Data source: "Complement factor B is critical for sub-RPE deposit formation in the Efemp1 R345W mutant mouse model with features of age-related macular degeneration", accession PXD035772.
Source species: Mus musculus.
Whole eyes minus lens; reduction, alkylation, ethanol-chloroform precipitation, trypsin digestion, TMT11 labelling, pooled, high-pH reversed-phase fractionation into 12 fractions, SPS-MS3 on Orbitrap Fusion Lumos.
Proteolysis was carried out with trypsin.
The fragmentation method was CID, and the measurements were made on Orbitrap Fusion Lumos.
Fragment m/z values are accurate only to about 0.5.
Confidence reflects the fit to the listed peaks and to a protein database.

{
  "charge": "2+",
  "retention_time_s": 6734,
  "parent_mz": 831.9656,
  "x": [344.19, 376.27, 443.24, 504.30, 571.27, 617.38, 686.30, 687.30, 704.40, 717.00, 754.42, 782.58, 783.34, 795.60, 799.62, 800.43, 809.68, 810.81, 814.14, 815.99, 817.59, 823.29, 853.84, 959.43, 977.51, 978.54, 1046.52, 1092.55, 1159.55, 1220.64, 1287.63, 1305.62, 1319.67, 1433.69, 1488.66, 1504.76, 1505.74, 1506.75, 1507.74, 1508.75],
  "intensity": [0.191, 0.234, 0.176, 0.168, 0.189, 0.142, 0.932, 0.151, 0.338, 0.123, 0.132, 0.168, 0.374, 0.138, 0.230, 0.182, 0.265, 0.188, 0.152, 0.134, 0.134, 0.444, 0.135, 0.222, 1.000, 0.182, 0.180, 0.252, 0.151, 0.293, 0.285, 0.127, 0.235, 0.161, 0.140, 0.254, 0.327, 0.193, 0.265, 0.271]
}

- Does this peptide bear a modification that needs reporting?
  Yep: a TMT 6/10/11-plex tag on the N-terminus, carbamidomethylation on C5 and a TMT 6/10/11-plex tag on K10.

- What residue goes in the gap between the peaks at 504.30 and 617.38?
  Measured gap 113.08 versus residue mass 113.08: a match to leucine or isoleucine (L/I).

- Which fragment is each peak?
  - 376.27: y1+
- 504.30: y2+
- 617.38: y3+
- 704.40: y4+
- 817.59: y5+
- 977.51: y6+
- 1092.55: y7+
- 1220.64: y8+
- 1319.67: y9+
- 344.19: b1+
- 443.24: b2+
- 571.27: b3+
- 686.30: b4+
- 959.43: b6+
- 1046.52: b7+
- 1159.55: b8+
- 1287.63: b9+
- 823.29: precursor-H2O++
- 687.30: b4+ iso1
- 978.54: y6+ iso1

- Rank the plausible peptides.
  (+229.16)-NVQDC(+57.02)LSLQK(+229.16) - 99%

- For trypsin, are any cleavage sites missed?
  No.

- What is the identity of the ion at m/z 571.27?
  Peak at m/z 571.27, assigned b3+: the first 3 residues (NVQ), charge 1+.